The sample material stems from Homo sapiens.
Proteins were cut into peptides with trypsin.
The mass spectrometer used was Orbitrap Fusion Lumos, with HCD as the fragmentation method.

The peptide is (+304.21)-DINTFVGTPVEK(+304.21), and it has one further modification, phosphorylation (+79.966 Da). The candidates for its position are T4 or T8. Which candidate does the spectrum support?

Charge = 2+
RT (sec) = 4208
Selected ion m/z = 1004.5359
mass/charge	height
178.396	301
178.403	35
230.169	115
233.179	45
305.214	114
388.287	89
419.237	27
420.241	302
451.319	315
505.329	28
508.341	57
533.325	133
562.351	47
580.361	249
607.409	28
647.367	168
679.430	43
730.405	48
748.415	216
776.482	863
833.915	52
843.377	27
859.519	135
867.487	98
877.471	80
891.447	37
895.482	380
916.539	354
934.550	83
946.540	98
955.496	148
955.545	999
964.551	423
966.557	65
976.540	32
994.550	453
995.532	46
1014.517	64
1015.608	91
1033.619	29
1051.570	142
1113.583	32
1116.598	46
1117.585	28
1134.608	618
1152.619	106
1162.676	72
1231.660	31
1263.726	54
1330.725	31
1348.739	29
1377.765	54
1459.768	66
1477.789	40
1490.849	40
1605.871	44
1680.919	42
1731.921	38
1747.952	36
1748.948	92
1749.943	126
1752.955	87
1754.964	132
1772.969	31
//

What is seen for b4 at 748.415, b5 at 895.482 and b6 at 994.550 fits T8 and does not fit T4. Site: T8. Peptide: (+304.21)-DINTFVGT(+79.97)PVEK(+304.21).

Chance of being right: 0.99
Labelled peaks: 305.214 (tag ion); 420.241 (b1); 451.319 (y1); 505.329 (a2); 533.325 (b2); 562.351 (y2-H2O); 580.361 (y2); 647.367 (b3); 679.430 (y3); 730.405 (b4-H2O); 748.415 (b4); 776.482 (y4); 859.519 (y5-H3PO4); 867.487 (a5); 877.471 (b5-H2O); 895.482 (b5); 916.539 (y6-H3PO4); 955.545 (p-H3PO4²⁺); 966.557 (a6); 976.540 (b6-H2O); 994.550 (b6); 995.532 (p-H2O²⁺); 1014.517 (y6); 1015.608 (y7-H3PO4); 1051.570 (b7); 1113.583 (y7); 1134.608 (b8-H3PO4); 1162.676 (y8-H3PO4); 1231.660 (b9-H3PO4); 1263.726 (y9-H3PO4); 1330.725 (b10-H3PO4); 1377.765 (y10-H3PO4); 1459.768 (b11-H3PO4); 1490.849 (y11-H3PO4)